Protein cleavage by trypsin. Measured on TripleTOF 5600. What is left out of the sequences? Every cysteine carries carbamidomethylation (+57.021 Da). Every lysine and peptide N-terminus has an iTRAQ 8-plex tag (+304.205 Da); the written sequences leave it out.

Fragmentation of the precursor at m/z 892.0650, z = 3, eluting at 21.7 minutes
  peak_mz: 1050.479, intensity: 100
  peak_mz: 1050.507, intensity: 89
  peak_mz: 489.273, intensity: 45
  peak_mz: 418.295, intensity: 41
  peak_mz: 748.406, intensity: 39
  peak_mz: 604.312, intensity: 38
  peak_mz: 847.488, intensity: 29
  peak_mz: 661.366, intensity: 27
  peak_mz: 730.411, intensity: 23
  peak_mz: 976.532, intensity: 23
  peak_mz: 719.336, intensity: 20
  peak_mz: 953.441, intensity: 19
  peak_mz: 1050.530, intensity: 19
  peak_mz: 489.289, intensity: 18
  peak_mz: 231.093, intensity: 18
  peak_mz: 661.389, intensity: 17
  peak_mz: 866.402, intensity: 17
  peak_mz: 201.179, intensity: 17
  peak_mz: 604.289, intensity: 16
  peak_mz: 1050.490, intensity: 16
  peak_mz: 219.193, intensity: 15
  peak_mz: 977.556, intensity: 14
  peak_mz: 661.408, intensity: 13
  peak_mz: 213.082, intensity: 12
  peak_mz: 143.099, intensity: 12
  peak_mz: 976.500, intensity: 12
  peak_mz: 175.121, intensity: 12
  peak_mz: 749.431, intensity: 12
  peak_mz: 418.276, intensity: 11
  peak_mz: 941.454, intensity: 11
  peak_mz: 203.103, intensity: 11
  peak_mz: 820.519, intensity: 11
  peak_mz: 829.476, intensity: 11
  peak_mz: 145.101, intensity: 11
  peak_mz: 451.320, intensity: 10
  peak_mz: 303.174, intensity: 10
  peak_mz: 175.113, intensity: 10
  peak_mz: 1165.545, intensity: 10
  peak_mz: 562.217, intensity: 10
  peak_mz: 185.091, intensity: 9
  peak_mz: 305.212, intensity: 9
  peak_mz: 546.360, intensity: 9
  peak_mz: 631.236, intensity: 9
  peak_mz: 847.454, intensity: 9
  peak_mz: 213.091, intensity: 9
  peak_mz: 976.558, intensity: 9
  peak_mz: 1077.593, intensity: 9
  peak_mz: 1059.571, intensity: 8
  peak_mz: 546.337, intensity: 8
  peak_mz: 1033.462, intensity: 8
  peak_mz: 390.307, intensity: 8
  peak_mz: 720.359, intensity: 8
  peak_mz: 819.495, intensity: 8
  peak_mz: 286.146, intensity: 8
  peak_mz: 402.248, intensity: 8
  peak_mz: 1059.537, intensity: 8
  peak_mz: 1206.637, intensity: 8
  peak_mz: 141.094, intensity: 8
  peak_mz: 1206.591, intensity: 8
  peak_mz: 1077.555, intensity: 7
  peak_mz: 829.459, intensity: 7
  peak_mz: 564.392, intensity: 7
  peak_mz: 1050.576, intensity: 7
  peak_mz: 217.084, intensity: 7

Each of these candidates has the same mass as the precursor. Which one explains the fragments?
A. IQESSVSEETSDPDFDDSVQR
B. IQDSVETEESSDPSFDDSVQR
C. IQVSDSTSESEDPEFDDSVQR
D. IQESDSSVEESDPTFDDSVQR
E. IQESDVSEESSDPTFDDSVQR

Answer: B
Match counts for b and y ions: 9 for A, 17 for B, 10 for C, 9 for D and 10 for E.

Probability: 99%
Fragment ions:
  175.121 y1
  185.091 int. PS
  217.084 int. ES
  286.146 y2-17
  303.174 y2
  305.212 whole tag
  390.307 a1
  402.248 y3
  418.295 b1
  489.273 y4
  546.360 b2
  562.217 int. PSFDD
  604.312 y5
  661.389 b3
  719.336 y6
  730.411 b4-18
  748.406 b4
  819.495 a5
  829.476 b5-18
  847.488 b5
  866.402 y7
  953.441 y8
  976.532 b6
  1033.462 y9-17
  1050.490 y9
  1059.571 b7-18
  1077.555 b7
  1206.637 b8